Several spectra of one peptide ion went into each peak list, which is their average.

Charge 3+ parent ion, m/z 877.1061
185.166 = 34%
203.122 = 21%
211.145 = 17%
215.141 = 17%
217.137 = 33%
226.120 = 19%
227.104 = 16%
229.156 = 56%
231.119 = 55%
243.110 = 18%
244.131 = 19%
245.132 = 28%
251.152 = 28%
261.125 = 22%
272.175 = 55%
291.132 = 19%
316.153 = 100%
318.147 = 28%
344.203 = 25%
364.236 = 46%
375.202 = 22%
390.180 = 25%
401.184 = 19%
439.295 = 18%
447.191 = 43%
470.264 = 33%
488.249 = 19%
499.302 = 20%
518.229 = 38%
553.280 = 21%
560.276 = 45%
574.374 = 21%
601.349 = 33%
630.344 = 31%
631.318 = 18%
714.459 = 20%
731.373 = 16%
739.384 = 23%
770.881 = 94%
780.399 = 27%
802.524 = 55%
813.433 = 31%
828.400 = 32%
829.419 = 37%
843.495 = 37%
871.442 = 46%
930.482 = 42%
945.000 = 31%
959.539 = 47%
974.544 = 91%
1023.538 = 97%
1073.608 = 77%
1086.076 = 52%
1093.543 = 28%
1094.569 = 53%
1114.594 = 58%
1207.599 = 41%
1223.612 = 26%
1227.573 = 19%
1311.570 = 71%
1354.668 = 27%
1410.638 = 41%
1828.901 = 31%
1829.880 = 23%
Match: ASDQGPNAGKWDNSKVMEEILALR (0.90)
Molecular formula: C112H181N33O38S
Monoisotopic mass: 2628.2966 Da
Intensity explained: 24%
Cleavages seen: 9 of 23
Protein match: Oligopeptidase A (prlC, P27298)
Annotation:
m/z 243.11: internal-NAG
m/z 601.35: y(10)^2+
m/z 714.46: y(6)
m/z 828.40: b(16)^2+
m/z 843.50: y(7)
m/z 871.44: prec-17^3+
m/z 945.00: y(16)^2+
m/z 974.54: y(8)
m/z 1073.61: y(9)
m/z 1086.08: y(19)^2+
m/z 1114.59: y(20)^2+
m/z 1227.57: b(12)
m/z 1410.64: b(14)-18

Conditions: The analysed material came from Escherichia coli. The experiment used HCD for fragmentation.